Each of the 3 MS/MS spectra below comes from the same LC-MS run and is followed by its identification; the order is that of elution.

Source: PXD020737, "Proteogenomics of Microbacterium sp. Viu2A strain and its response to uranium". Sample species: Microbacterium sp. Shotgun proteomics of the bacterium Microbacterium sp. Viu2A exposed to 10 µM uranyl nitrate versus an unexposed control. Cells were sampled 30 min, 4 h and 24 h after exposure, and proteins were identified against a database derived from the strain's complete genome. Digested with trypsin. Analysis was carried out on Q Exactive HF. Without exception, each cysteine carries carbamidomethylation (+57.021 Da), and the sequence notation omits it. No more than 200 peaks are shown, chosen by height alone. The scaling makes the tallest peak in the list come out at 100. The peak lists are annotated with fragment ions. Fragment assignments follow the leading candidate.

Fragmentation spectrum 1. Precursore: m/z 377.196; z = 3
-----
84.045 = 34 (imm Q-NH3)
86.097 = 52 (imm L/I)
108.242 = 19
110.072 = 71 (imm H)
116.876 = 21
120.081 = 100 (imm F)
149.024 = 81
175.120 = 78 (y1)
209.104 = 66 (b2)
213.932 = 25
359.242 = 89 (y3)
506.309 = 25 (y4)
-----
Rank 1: HAATDQFALR
Confidence: fairly high
Not ruled out: none
Calculated monoisotopic mass: 1128.5676 Da
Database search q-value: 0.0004

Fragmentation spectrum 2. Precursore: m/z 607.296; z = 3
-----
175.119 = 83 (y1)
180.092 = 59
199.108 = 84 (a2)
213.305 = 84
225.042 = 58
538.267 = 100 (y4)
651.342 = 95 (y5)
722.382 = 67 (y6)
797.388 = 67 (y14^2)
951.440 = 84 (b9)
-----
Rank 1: PENARPNDGFALFTDR
Confidence: fairly high
Not ruled out: none
Calculated monoisotopic mass: 1818.8649 Da
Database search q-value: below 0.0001

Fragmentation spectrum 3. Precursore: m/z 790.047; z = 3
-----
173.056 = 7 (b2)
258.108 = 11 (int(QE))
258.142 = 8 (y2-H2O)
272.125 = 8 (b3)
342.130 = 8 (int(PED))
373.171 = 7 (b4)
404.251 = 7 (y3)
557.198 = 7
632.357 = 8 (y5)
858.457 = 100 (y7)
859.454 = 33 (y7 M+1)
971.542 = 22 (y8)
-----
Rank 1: GDVTM(ox)GASYEIQEIPEDLKEK
Confidence: fairly high
Not ruled out: none
Calculated monoisotopic mass: 2367.1152 Da
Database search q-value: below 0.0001